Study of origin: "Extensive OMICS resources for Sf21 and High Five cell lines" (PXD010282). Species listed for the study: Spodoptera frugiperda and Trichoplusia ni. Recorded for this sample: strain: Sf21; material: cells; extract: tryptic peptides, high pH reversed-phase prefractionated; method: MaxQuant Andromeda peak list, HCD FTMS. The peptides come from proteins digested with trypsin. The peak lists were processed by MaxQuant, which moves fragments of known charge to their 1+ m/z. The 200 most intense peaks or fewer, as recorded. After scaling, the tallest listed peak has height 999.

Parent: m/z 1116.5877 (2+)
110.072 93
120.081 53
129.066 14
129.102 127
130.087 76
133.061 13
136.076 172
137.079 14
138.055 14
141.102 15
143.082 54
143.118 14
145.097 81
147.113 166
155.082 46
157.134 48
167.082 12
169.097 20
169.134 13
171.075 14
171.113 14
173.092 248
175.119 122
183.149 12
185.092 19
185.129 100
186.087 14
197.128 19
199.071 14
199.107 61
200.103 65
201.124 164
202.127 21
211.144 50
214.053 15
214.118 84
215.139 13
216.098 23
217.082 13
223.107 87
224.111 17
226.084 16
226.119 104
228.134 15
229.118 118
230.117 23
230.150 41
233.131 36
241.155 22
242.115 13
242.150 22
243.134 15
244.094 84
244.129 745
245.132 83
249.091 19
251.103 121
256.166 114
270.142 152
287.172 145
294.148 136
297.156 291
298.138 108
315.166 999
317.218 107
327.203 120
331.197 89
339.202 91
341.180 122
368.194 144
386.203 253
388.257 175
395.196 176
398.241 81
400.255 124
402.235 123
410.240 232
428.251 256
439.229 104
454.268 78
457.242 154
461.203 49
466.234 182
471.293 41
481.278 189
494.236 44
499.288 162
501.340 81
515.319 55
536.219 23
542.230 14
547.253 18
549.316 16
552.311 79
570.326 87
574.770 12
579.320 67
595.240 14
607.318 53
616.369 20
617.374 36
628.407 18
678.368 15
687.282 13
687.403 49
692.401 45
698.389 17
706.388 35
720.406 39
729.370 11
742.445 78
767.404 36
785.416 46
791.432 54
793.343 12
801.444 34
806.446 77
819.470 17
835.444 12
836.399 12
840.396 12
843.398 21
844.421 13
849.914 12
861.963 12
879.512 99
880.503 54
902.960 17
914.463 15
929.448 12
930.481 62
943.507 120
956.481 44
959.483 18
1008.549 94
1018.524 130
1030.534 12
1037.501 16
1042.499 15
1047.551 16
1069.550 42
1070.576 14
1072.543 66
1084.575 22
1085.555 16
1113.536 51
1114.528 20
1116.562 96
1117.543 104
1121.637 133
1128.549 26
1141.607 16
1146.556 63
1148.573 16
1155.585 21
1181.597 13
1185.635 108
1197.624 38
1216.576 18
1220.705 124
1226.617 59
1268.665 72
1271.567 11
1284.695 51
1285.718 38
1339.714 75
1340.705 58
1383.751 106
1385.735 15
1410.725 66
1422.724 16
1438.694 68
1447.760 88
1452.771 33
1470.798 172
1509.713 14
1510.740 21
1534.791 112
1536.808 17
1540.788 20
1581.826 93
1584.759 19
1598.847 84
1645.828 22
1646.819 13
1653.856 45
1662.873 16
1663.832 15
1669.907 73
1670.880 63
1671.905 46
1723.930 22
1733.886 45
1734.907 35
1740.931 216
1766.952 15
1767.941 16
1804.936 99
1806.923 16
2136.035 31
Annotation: 147.113 is y1 +K, 294.148 is y2 +M(+15.99), 395.196 is y3 +T, 466.234 is y4 +A, 579.320 is y5 +L, 692.401 is y6 +L, 806.446 is y7 +N, 943.507 is y8 +H, 1072.543 is y9 +E, 1185.635 is y10 +L, 1284.695 is y11 +V, 1447.760 is y12 +Y, 1534.791 is y13 +S, 1733.886 is y15 +AQ, 1804.936 is y16 +A, 902.960 is y16 2+, 173.092 is b2 +TA, 244.129 is b3 +A, 315.166 is b4 +A, 428.251 is b5 +I, 499.288 is b6 +A, 570.326 is b7 +A, 698.389 is b8 +Q, 785.416 is b9 +S, 1047.551 is b11 +YV, 1540.788 is b15, 1653.856 is b16 +L, 1766.952 is b17 +L, 129.102 is y1-H2O, 130.087 is y1-NH3, 230.150 is y2-CH4SO, 331.197 is y3-CH4SO, 402.235 is y4-CH4SO, 515.319 is y5-CH4SO, 628.407 is y6-CH4SO, 742.445 is y7-CH4SO, 1008.549 is y9-CH4SO, 1121.637 is y10-CH4SO, 1220.705 is y11-CH4SO, 1470.798 is y13-CH4SO, 1598.847 is y14-CH4SO, 1645.828 is y14-NH3, 1740.931 is y16-CH4SO, 155.082 is b2-H2O, 226.119 is b3-H2O, 297.156 is b4-H2O, 410.240 is b5-H2O, 481.278 is b6-H2O, 552.311 is b7-H2O, 767.404 is b9-H2O, 145.097 is a2, 287.172 is a4, 400.255 is a5, 471.293 is a6, 143.082 is int AA, 157.134 is int AI-CO, 185.129 is int AI, 200.103 is int AQ, 214.118 is int AAA, 215.139 is int LE-CO, 216.098 is int QS, 223.107 is int SY-CO, 228.134 is int NL, 243.134 is int LE, 249.091 is int TM(+15.99), 251.103 is int SY, 256.166 is int AAI, 327.203 is int AAAI, 494.236 is int LEHN, 110.072 is immonium H, 136.076 is immonium Y, 137.079 is immonium Y isotope, 224.111 is int SY-CO isotope, 245.132 is b3 isotope, 1646.819 is y14-NH3 isotope, 1767.941 is b17 isotope
Top hit: TAAAIAAQSYVLEHNLLATM(+15.99)K
Probability correct: 0.99
Molecular formula: C98H162N26O31S
Monoisotopic mass: 2231.1620 Da
Intensity explained: 60%
Backbone bonds with an ion: 19 of 20
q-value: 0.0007